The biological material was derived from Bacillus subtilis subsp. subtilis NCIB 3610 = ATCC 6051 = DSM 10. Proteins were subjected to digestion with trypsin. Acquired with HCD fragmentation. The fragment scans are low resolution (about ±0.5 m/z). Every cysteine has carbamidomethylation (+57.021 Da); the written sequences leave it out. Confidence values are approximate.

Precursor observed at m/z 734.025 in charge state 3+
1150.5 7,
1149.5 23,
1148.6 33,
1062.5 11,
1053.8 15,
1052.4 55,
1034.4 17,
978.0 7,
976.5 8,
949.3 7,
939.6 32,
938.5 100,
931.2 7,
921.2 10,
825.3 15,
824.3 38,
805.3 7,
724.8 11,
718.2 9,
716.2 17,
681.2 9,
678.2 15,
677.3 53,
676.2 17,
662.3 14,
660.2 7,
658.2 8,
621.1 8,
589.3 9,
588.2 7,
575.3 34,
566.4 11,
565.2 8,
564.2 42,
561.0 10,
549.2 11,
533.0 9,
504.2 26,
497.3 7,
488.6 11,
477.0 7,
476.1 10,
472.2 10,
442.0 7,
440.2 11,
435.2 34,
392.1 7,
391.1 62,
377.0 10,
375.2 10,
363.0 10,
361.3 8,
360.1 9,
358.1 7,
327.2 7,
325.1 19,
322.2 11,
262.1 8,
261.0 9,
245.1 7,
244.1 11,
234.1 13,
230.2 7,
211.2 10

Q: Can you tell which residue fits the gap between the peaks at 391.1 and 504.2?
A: Taking the difference yields 113.1, in agreement with leucine or isoleucine (L/I), residue mass 113.1.

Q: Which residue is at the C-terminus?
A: R = arginine.

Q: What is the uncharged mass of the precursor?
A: 2199.053 Da, i.e. (m/z − 1.00728) × 3.

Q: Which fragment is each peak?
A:
322.2,y2
391.1,b3
392.1,b3 isotope
435.2,y3
504.2,b4
564.2,y4
565.2,y4 isotope
575.3,b10++ or y9++
658.2,b6-H2O
660.2,y5-NH3
676.2,b6
677.3,y5
678.2,y5 isotope
805.3,b7-H2O
824.3,y6
825.3,y6 isotope
938.5,y7
939.6,y7 isotope
1034.4,y8-NH3 or b9-H2O
1052.4,b9
1148.6,y9

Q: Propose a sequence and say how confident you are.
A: M(+15.99)GWLGDFNDPINFLELFR
Confidence in the match: 99%

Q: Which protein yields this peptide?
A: Oligopeptide-binding protein OppA (oppA, P24141), residues 444 to 461.